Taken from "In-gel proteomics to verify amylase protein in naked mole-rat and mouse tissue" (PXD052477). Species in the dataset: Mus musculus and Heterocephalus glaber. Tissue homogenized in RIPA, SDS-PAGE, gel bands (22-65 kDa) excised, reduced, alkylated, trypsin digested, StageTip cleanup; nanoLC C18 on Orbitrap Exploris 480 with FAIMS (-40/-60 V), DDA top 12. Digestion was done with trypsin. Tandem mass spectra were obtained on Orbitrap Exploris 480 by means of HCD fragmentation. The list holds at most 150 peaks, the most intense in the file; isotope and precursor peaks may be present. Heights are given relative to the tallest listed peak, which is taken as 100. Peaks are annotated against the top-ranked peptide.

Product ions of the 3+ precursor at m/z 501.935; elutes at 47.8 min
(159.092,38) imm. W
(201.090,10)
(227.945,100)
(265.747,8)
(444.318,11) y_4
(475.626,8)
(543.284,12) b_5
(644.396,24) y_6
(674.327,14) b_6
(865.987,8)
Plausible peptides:
* DKEVAMWAEILAK (prob. 90%)
Molecular formula: C68H110N16O20S; Matched intensity: 42%; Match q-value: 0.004; Observed mass: 1502.783 Da; Residues whose order the peaks leave open: D1-A5, A8-E9, I10-K13